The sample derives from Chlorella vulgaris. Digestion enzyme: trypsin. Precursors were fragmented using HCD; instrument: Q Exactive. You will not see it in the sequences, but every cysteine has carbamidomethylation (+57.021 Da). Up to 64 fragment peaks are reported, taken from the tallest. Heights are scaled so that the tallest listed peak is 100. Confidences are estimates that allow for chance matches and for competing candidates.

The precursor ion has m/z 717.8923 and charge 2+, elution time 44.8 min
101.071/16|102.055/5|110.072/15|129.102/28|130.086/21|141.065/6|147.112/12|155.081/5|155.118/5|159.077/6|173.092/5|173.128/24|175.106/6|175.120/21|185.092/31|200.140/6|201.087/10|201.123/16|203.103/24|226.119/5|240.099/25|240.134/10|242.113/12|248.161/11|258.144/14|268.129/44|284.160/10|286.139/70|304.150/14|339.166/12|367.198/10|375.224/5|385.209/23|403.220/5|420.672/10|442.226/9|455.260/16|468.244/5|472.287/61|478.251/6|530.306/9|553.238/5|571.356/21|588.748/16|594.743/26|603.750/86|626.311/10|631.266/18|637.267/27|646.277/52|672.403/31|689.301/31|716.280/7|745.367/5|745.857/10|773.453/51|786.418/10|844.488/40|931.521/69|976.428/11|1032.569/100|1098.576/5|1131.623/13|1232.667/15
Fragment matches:
mz,ion
175.12,y1
472.29,y4
571.36,y5
672.40,y6
773.45,y7
844.49,y8
931.52,y9
1032.57,y10
203.10,b2
304.15,b3
403.22,b4
455.26,y4-NH3
185.09,b2-H2O
286.14,b3-H2O
385.21,b4-H2O
745.37,b8-H2O
175.11,a2
375.22,a4
141.07,int SA-H2O
155.08,int AT-H2O
159.08,int SA
173.09,int AT
173.13,int TV-CO
201.12,int TV
Shortlist:
1. TTTVTSATTVPVTR, 0.99
Formula: C60H107N17O23; Explained intensity: 50%; Cleavages seen: 10 of 13; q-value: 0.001; Source protein: Uncharacterized protein (D9Q98_008985, A0A9D4TGZ0); Residues: 828-841; Taxon: Chlorella vulgaris; Specificity: one end was not made by the enzyme